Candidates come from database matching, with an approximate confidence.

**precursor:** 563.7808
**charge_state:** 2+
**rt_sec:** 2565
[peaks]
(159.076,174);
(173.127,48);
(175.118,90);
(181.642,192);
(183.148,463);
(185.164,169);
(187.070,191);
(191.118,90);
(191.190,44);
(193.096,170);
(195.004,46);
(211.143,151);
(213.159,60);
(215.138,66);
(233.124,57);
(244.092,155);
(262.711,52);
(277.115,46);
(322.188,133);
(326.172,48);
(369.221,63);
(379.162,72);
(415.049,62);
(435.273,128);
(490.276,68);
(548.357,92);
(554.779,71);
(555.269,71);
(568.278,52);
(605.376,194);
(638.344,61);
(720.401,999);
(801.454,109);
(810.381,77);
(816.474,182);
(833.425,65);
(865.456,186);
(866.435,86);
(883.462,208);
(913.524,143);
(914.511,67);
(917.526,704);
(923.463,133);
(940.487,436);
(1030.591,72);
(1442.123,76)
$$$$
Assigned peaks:
720.401,y6
940.487,y8
883.462,y7
605.376,y5
187.070,b2
159.076,a2
244.092,b3
322.188,y2
923.463,y8-NH3
435.273,y3
548.357,y4
175.118,y1
866.435,y7-NH3
554.779,precursor-H2O 2+
555.269,precursor-NH3 2+
Interpretation: GEGYN(deam)GLLFR
Confidence: 99%
Mods: deamidation on N5; Monoisotopic mass: 1125.5455 Da; Cleavages seen: 8 of 9; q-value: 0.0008; From protein: Uncharacterized protein YMR209C (YMR209C, Q03648); Protein positions: 99-108; Protein's organism: Saccharomyces cerevisiae

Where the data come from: The sample was taken from Saccharomyces cerevisiae. Experimental condition: strain: BY4741; material: isolated vacuoles; genotype: vps35 deletion; time: stationary phase. Digestion of the proteins employed trypsin. Mass spectrometer Orbitrap Eclipse, fragmentation HCD.